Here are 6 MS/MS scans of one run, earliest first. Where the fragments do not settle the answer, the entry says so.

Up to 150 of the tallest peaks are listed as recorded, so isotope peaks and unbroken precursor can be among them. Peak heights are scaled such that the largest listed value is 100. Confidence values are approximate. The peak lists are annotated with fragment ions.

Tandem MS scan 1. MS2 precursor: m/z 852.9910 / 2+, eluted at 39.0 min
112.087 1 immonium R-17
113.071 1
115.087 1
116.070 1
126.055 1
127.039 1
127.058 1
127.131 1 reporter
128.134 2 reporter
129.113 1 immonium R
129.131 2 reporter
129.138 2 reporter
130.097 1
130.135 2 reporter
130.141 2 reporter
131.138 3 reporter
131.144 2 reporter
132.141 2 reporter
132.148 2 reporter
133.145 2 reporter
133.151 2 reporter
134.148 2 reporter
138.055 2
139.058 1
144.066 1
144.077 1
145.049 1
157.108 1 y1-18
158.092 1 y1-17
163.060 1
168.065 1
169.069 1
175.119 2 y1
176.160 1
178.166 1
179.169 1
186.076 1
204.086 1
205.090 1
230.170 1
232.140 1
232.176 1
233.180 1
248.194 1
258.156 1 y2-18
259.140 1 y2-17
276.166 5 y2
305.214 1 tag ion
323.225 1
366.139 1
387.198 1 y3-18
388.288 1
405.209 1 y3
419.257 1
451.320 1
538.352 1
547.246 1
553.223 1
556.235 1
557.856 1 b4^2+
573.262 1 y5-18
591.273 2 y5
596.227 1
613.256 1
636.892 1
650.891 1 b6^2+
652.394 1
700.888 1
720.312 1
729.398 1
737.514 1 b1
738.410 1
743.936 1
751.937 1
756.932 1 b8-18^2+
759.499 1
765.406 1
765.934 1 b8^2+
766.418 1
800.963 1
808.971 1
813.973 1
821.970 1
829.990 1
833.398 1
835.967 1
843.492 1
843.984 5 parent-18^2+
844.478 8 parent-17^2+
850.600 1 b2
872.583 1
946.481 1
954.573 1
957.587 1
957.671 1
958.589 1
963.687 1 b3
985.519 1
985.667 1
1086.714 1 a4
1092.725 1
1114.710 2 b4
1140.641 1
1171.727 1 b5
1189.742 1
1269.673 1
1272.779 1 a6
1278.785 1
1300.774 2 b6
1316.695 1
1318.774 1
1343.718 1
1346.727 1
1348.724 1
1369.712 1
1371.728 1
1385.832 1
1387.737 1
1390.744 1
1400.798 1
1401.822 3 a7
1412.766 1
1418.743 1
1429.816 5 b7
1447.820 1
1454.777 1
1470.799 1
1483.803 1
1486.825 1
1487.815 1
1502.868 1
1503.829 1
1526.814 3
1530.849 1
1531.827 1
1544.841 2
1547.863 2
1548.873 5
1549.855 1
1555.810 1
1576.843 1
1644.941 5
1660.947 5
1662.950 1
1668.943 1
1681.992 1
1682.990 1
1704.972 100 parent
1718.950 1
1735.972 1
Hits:
* (+304.21)-K(+304.21)LLEGEETR plus a sodium ion in place of a proton (+21.982 Da), site not determined | 0.75
* something unlisted | 0.25

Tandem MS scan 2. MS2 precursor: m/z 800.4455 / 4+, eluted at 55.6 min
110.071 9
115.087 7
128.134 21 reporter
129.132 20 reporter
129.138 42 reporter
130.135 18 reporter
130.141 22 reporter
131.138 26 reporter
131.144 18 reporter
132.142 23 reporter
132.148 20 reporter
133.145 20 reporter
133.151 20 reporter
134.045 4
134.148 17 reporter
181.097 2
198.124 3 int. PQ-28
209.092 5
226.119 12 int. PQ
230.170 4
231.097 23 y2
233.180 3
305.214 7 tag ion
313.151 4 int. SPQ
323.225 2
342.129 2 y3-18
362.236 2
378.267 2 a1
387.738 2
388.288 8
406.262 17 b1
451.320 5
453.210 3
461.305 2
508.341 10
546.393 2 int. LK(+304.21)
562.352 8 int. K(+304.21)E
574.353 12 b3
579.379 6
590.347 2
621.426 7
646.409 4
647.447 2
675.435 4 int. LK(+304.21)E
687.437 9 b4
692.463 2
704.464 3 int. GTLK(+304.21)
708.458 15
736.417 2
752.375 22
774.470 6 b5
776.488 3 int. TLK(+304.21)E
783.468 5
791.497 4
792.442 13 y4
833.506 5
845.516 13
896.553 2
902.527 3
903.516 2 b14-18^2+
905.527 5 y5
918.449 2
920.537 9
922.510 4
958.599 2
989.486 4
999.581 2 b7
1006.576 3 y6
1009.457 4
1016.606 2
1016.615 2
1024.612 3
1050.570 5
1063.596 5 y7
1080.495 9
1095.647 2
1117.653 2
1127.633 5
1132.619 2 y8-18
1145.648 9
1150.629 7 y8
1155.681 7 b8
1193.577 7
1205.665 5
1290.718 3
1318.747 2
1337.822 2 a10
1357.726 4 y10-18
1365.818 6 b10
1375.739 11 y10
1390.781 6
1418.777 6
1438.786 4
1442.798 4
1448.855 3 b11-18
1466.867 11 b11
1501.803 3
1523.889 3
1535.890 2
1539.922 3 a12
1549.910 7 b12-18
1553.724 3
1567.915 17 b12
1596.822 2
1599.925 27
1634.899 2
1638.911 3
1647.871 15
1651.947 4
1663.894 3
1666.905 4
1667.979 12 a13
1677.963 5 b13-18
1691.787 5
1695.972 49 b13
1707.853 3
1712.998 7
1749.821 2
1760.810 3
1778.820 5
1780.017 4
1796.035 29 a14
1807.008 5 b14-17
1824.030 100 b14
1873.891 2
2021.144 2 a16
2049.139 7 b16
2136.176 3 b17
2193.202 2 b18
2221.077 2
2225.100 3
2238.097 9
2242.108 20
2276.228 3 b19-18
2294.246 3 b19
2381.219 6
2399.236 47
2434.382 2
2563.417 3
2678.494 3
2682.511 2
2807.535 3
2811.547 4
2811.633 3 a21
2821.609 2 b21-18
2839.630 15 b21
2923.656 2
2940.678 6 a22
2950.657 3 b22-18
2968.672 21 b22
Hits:
* (+304.21)-TPALSPQRPLTTQQPQSGTLK(+304.21)EPD | 0.99
Precursor mass error: -0.4 ppm
Cleavages seen: 18 of 23
Taxon: Rattus norvegicus
Peptide ends: one end was not made by the enzyme

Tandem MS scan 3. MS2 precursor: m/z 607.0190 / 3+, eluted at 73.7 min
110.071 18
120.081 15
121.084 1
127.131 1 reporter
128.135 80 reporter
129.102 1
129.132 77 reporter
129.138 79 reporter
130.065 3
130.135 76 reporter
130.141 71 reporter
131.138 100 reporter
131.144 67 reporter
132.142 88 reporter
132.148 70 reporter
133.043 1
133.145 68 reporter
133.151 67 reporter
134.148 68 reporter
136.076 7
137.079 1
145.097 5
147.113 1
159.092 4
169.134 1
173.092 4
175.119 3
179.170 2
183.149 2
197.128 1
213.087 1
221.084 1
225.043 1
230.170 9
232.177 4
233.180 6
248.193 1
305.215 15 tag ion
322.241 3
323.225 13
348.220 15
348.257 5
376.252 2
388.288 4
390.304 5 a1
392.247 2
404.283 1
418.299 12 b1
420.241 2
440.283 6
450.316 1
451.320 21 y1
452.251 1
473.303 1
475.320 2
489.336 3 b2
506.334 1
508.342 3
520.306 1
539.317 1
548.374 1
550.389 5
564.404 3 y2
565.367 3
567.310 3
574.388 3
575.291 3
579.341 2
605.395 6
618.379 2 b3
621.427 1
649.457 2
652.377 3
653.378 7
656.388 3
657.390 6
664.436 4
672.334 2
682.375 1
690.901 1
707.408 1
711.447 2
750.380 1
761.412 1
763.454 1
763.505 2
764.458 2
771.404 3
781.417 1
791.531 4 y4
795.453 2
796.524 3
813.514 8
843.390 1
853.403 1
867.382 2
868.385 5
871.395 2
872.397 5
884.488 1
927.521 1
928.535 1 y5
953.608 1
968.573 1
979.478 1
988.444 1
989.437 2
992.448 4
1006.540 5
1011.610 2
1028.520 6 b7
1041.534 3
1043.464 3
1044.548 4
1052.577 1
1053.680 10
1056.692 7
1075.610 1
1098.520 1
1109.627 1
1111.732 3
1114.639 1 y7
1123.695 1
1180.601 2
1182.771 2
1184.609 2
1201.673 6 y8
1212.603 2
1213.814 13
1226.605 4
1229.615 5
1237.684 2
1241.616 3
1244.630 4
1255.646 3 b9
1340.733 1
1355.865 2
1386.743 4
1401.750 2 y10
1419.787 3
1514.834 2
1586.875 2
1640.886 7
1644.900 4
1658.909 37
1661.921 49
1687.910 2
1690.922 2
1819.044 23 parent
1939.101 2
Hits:
* (+304.21)-LAESSVDLNLK(+304.21) plus a sodium ion in place of a proton (+21.982 Da), site not determined | 0.40
* something unlisted | 0.60

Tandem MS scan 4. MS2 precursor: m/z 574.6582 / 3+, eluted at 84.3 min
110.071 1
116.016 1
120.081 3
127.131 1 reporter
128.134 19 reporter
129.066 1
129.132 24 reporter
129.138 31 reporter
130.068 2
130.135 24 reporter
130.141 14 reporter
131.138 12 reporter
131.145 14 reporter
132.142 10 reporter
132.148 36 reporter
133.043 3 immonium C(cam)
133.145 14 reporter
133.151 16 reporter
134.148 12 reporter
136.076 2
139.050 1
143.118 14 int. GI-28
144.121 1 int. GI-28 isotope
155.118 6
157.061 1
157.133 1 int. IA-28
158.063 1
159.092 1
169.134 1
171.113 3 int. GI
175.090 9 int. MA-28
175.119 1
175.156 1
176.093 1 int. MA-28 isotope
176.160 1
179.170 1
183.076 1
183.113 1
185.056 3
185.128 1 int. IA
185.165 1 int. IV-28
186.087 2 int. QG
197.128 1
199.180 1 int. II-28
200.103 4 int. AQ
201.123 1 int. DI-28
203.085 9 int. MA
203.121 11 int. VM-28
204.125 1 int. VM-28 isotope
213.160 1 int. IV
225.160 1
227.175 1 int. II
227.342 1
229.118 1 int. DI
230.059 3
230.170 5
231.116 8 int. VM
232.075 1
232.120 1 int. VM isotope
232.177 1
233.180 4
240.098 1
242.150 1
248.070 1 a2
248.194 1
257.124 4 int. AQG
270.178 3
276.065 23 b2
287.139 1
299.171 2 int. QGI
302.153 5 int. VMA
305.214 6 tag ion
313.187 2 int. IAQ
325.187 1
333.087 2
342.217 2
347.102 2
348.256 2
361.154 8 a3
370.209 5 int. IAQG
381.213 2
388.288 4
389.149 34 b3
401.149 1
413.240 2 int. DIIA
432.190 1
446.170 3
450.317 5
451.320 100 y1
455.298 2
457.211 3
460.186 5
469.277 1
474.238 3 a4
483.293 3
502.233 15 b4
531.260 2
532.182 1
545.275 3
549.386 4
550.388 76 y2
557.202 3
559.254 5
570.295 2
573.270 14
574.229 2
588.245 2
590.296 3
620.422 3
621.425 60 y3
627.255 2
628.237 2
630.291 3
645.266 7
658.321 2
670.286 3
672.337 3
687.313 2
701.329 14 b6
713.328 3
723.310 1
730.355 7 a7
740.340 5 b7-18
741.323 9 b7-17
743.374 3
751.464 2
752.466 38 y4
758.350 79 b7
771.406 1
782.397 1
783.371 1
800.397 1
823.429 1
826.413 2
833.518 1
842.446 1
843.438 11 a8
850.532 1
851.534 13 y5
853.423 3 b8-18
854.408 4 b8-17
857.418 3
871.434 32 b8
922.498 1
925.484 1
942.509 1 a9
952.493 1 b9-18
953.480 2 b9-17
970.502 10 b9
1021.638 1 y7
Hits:
* C(+57.02)DIIAQGIVMAVK(+304.21) | 0.99
Precursor mass error: -0.7 ppm
Cleavages seen: 10 of 12
Taxon: Rattus norvegicus

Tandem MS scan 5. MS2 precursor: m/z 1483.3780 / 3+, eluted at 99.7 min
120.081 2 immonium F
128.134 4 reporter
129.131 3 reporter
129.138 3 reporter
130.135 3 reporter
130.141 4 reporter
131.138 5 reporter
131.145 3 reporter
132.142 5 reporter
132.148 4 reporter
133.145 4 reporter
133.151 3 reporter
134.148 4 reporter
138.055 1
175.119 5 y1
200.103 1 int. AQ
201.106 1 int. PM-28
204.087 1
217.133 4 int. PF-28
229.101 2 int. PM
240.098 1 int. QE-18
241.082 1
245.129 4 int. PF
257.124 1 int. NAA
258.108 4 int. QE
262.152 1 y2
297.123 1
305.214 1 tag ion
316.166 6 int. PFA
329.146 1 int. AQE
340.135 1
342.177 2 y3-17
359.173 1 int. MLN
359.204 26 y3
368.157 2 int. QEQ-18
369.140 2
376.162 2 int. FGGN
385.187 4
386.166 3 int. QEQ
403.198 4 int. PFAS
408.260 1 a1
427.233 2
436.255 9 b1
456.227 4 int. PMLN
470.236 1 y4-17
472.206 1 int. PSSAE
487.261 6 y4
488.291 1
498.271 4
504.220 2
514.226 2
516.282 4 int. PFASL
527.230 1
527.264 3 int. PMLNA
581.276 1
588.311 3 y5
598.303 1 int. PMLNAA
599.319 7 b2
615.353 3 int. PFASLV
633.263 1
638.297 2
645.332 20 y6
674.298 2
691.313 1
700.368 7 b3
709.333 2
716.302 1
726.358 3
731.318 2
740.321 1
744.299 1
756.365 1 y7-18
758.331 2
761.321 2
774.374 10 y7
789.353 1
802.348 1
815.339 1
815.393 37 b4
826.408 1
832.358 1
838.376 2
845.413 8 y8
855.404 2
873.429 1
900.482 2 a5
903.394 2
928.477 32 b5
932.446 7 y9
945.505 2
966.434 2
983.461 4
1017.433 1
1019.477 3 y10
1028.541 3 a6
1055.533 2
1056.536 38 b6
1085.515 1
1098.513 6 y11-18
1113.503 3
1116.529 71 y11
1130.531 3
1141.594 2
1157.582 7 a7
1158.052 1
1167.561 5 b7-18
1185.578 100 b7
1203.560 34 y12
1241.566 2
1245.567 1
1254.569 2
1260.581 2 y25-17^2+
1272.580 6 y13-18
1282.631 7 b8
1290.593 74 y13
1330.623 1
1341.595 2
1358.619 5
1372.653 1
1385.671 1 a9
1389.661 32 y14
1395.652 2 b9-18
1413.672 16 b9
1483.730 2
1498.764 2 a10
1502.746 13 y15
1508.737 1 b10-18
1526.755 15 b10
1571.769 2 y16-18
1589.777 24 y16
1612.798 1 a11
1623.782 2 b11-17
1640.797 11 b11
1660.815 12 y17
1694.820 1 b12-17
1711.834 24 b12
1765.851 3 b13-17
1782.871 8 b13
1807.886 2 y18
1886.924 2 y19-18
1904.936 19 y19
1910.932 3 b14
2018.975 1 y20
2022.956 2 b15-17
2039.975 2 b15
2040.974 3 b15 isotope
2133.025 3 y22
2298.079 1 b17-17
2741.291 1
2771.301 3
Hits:
* (+304.21)-MYTDIQEPMLNAAQEQFGGNPFASLVSSPSSAEGTQPSR with an M+1 precursor | 0.99
Cleavages seen: 36 of 38
Taxon: Rattus norvegicus

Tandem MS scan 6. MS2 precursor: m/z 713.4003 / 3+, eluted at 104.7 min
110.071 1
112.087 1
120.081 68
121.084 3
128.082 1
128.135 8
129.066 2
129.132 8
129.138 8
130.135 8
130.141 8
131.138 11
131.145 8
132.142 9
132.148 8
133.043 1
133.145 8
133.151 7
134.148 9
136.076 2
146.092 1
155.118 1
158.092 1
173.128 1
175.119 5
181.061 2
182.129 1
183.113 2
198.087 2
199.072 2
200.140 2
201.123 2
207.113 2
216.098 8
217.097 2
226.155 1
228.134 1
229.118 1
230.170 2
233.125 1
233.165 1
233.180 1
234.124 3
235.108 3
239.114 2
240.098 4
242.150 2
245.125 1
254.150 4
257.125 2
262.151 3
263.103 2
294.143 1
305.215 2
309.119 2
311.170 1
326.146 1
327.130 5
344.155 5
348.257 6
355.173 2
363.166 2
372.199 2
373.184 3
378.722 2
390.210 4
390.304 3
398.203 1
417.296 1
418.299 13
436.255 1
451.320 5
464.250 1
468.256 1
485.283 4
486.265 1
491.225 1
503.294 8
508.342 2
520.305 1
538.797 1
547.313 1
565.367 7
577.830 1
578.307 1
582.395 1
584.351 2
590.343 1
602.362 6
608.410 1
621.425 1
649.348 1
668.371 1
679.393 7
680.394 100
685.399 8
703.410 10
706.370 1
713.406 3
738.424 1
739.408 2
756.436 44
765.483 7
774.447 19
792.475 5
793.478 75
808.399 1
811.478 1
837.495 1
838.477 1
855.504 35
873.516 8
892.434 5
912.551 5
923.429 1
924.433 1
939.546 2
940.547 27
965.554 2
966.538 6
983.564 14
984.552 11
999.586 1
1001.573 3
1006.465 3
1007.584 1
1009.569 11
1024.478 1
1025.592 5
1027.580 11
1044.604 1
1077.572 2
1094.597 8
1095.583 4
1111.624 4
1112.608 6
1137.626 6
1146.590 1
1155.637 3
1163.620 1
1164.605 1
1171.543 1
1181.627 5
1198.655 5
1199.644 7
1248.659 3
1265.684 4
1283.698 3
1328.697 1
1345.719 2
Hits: unknown

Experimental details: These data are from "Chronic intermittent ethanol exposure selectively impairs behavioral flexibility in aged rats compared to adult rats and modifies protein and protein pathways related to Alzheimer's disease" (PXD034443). The origin of the sample is Rattus norvegicus. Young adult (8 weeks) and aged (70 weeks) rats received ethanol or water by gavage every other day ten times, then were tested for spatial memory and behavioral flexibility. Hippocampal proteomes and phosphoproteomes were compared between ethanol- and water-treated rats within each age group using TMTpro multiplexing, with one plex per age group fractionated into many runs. The sample: material: hippocampus; time: aged (70 weeks old at start); tmt mix: ethanol gavage and water gavage rats; fraction: 4. For digestion, trypsin was used. The instrument used was Q Exactive HF.